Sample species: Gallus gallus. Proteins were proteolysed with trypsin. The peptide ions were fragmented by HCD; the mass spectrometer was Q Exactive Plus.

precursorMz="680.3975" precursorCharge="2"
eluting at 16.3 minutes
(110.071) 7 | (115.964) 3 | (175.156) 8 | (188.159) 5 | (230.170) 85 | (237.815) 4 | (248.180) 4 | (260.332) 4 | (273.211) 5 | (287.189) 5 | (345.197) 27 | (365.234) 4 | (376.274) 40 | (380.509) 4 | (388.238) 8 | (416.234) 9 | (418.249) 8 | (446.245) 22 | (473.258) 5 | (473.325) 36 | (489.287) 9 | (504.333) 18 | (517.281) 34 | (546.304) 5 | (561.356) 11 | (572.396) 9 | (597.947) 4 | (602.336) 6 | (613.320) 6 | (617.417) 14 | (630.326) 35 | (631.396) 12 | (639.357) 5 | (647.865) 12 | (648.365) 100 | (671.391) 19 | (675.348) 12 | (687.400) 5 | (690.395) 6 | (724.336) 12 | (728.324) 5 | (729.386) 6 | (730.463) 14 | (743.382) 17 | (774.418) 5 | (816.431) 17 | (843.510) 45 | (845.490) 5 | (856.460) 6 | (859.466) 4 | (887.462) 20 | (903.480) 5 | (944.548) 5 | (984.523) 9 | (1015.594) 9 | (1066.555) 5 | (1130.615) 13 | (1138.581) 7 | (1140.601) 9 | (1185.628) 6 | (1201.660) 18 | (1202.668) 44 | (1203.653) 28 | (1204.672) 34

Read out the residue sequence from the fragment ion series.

The 2+ precursor ion, m/z 680.3975, has neutral mass 1358.780 Da.

y-ion ladder, read starting at the C-terminus, from H2O plus a proton (19.018):
y1 376.274: +357.256 = K(+229.16)
y2 504.333: +128.059 = Q
y3 617.417: +113.084 = L/I
y5 843.510: +226.093 = possibly E + P (order not shown)
y7 1015.594: +172.084 = possibly A + T (order not shown)
From the final y ion to the full peptide (MH+): 344.19 = D with the terminal +229.16

b series read N-terminus first; origin at a proton (1.007):
b1 345.197: +344.190 = D with the terminal +229.16
b2 446.245: +101.048 = T
b3 517.281: +71.036 = A
b5 743.382: +226.101 = possibly E + P (order not shown)
b6 856.460: +113.078 = L/I
b7 984.523: +128.063 = Q
From the last b ion to the whole peptide (MH+ - H2O): 357.25 = K(+229.16)

So far the sequence reads [+229.1629]-DTA[gap 226.101]LQK[+229.1629], with masses in place of the unread parts. Leu and Ile weigh the same, so both are written L.

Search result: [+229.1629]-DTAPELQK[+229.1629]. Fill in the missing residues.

226.101 Da is PE, whose residues add up to 226.095.
Total: 1358.781 Da calculated, 1358.780 Da from the precursor.

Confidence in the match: 99%
Identified fragments:
ion	m/z
y(1) +K[+229.1629]	376.274
y(2) +Q	504.333
y(3) +L	617.417
y(5) +PE	843.510
y(7) +TA	1015.594
b(1) +[+229.1629]-D	345.197
b(2) +T	446.245
b(3) +A	517.281
b(5) +PE	743.382
b(6) +L	856.460
b(7) +Q	984.523
a(2)	418.249
a(3)	489.287
prec-H2O 2+	671.391
intact tag	230.170